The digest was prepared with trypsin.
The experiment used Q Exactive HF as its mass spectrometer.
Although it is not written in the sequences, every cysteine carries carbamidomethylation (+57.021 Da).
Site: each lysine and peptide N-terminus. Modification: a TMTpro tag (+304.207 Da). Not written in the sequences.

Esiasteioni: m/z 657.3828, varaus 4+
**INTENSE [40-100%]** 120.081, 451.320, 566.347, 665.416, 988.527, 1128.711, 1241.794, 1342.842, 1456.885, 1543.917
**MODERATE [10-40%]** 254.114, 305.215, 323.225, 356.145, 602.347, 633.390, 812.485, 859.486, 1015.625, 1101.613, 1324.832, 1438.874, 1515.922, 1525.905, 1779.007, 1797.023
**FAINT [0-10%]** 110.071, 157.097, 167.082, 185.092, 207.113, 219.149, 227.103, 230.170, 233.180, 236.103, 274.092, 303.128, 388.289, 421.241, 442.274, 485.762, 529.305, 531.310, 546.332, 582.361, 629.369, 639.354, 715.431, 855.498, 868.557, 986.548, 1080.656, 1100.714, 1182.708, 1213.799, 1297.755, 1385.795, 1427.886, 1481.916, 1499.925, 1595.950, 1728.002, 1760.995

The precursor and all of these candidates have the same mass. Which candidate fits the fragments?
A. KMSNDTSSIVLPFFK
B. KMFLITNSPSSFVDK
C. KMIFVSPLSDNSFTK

B: KMFLITNSPSSFVDK. Totals of matched b and y ions: 2 for A, 13 for B and 3 for C.

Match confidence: 0.99
Peak annotations: 1543.917 b8; 1241.794 b5; 566.347 y2; 1128.711 b4; 120.081 imm F; 1456.885 b7; 1342.842 b6; 665.416 y3; 451.320 y1; 1525.905 b8-H2O; 1015.625 b3; 1797.023 b11-H2O; 1515.922 a8; 1324.832 b6-H2O; 1438.874 b7-H2O; 812.485 y4; 305.215 cleaved tag; 1100.714 a4; 1728.002 b10; 1213.799 a5; 868.557 b2; 855.498 b10-H2O++; 185.092 internal-SP; 986.548 y6; 167.082 internal-SP-H2O; 157.097 internal-SP-CO; 303.128 internal-TNS